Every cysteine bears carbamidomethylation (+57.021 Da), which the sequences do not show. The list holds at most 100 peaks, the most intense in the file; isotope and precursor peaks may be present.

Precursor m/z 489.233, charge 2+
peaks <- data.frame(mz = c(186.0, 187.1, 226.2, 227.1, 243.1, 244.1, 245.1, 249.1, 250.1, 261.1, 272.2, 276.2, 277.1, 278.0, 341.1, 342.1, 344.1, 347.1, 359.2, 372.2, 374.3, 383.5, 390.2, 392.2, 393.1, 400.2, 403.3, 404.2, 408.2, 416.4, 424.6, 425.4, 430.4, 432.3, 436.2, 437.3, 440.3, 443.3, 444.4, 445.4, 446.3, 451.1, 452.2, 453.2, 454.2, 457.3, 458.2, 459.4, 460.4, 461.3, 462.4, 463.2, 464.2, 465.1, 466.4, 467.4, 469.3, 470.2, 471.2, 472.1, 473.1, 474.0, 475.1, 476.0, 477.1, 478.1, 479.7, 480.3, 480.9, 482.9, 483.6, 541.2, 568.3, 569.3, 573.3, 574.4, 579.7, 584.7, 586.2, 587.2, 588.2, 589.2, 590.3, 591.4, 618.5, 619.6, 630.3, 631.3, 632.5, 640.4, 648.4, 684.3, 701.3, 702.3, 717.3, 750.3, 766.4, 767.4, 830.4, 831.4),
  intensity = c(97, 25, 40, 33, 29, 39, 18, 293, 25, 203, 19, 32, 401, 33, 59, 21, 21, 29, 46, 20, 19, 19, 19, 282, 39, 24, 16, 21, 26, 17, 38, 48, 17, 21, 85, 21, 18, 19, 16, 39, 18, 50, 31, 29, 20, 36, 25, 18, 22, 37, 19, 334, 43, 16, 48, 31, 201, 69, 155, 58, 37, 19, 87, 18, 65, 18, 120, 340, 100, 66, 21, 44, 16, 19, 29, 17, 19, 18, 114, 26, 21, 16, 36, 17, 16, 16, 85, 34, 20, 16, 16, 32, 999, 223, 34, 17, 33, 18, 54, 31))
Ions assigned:
| m/z | ion |
|---|---|
| 243.1 | y2-H2O |
| 249.1 | a2 |
| 261.1 | y2 |
| 277.1 | b2 |
| 392.2 | b3 |
| 393.1 | b3+i |
| 463.2 | a4 |
| 480.3 | precursor-H2O²⁺ |
| 586.2 | y5 |
| 587.2 | y5+i |
| 684.3 | y6-NH3 |
| 701.3 | y6 |
| 702.3 | y6+i |
| 717.3 | b6 |
| 830.4 | y7 |
| 831.4 | b7 |
Potential peptides:
1) FEDVPENK 99%
Modified residues: none
Intensity explained: 53%
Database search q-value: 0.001
Termini: one end was not made by the enzyme
Residues whose order the peaks leave open: V4-E6

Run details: Recorded for this sample: run type: standard; material: synthetic tryptic peptide pool. Fragmentation: CID; instrument: Orbitrap Fusion ETD. Low-resolution MS/MS; allow 0.5 m/z on fragment masses. Material: synthetic peptides.